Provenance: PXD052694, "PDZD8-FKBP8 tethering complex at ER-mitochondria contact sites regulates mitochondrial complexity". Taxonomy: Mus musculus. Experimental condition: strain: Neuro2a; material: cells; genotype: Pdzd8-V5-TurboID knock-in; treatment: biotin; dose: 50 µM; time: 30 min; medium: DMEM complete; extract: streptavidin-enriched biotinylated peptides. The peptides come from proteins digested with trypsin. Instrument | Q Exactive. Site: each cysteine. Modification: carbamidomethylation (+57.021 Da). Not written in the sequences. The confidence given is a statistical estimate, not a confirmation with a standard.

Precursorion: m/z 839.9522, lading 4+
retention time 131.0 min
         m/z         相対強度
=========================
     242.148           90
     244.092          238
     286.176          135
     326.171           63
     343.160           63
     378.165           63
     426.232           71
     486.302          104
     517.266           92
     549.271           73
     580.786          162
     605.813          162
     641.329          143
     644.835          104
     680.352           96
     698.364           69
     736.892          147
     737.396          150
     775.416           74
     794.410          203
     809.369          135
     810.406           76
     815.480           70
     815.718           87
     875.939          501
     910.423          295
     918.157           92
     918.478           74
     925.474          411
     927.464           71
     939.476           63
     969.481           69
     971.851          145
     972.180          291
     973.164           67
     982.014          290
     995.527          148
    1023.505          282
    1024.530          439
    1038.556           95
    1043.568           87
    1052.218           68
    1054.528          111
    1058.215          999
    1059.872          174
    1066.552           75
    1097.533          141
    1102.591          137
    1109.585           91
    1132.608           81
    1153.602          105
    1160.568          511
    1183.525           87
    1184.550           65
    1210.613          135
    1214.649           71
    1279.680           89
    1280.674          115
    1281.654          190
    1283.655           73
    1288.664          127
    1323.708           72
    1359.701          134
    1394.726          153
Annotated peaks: 242.148: internal GAL | 244.092: internal EN | 286.176: b3 | 343.160: internal ENV | 378.165: internal VYD | 426.232: b5-H2O | 517.266: y4 | 580.786: y9^2+ | 605.813: b12^2+ | 641.329: b13^2+ | 644.835: y10^2+ | 680.352: y11^2+ | 736.892: y12^2+ | 737.396: y12^2+ isotope | 794.410: y13^2+ | 809.369: y6 | 875.939: y14^2+ | 910.423: y7 | 925.474: y15^2+ | 971.851: y25^3+ | 972.180: y25^3+ isotope | 982.014: y16^2+ | 995.527: y26^3+ | 1023.505: y8 | 1024.530: y27^3+ | 1038.556: y17^2+ | 1054.528: b10 | 1058.215: y28^3+ | 1102.591: y19^2+ | 1153.602: b11 | 1160.568: y9 | 1210.613: b12 | 1281.654: b13 | 1288.664: y10 | 1359.701: y11 | 1394.726: b14
Proposed peptide: AITSAYYRGAVGALLVYDIAKHLTYENVER (90%)
Modified residues: none
Matched intensity: 76%
Precursor neutral mass: 3355.780 Da
Order not shown by the fragments: A1-I2, Y6-A10, Y25-E26, N27-R30